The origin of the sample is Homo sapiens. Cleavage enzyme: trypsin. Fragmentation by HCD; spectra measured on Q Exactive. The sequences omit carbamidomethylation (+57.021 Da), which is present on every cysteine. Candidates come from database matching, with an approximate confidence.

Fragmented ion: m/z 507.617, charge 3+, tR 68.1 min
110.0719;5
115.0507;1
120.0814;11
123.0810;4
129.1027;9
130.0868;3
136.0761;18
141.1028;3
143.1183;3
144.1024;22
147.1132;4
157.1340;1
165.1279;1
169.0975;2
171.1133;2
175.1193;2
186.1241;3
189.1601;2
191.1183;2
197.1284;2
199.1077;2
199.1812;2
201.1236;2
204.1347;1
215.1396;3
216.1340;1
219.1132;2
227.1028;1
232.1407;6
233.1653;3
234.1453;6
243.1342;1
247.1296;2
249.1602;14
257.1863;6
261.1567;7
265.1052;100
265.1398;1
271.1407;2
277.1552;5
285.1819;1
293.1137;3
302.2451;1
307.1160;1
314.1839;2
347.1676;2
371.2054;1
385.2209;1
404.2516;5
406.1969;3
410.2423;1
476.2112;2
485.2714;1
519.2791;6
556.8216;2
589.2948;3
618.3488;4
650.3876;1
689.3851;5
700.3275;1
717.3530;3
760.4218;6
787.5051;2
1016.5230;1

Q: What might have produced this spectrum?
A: LYELK(+114.04)AAVDGLSK [confident]

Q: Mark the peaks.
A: y1-H2O+ at 129.1027, y1-NH3+ at 130.0868, immonium Y at 136.0761, y1+ at 147.1132, y2-H2O+ at 216.1340, y2+ at 234.1453, a2+ at 249.1602, b2+ at 277.1552, int. K(+114.04)AA at 385.2209, y4+ at 404.2516, b3+ at 406.1969, int. ELK(+114.04) at 485.2714, b4+ at 519.2791, y6+ at 618.3488, y7+ at 689.3851, y8+ at 760.4218

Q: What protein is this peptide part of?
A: Aminoacyl tRNA synthase complex-interacting multifunctional protein 2 (AIMP2, Q13155), residues 66 to 78.

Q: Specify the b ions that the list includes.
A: b2, b3 and b4.

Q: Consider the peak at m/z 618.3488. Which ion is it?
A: You are looking at y6+ at m/z 618.3488, which corresponds to the last 6 residues (VDGLSK), charge 1+.

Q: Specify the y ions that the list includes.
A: y1, y2, y4, y6, y7 and y8.